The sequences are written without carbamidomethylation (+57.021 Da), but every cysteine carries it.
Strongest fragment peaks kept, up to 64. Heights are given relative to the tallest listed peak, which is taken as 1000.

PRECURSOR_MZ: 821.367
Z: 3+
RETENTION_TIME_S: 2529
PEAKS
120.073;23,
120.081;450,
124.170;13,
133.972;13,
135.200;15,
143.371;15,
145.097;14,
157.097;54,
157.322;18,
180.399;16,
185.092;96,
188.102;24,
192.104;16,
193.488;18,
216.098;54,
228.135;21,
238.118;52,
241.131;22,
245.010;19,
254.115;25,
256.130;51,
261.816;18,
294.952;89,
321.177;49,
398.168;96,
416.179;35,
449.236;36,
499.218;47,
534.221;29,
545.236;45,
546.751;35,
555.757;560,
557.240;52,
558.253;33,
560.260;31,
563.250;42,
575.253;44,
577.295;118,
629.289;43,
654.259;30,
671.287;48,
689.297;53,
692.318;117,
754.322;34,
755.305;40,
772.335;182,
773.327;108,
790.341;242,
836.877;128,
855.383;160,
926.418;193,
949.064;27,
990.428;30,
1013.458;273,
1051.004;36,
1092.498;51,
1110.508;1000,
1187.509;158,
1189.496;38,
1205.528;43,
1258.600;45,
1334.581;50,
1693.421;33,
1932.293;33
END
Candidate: QSPGTSMTPSSGSFPSAYDQQSSK
Confidence: 99%
PTMs: none; Elemental formula: C102H156N28O41S; Monoisotopic mass: 2461.0703 Da; Intensity explained: 80%; Source protein: Phosphorylase b kinase regulatory subunit alpha, skeletal muscle isoform (PHKA1, P46020); Protein positions: 1024-1047; Organism: Homo sapiens
Peaks accounted for:
* 120.081 = immonium F
* 157.097 = int SP-CO
* 185.092 = int SP
* 188.102 = a2+
* 216.098 = b2+
* 238.118 = int PGT-H2O
* 256.130 = int PGT
* 321.177 = y3+
* 416.179 = int PSSGS
* 449.236 = y4+
* 534.221 = int PSAYD
* 546.751 = y10-H2O++
* 555.757 = y10++
* 558.253 = b6+
* 563.250 = int PSSGSF
* 575.253 = int PGTSMT
* 577.295 = y5+
* 629.289 = y11++
* 671.287 = b7-H2O+
* 689.297 = b7+
* 692.318 = y6+
* 772.335 = b8-H2O+
* 790.341 = b8+
* 836.877 = y16++
* 855.383 = y7+
* 926.418 = y8+
* 1013.458 = y9+
* 1092.498 = y10-H2O+
* 1110.508 = y10+
* 1187.509 = b13-H2O+
* 1334.581 = b14-H2O+

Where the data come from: Source species: Homo sapiens. The spectra were recorded with HCD fragmentation.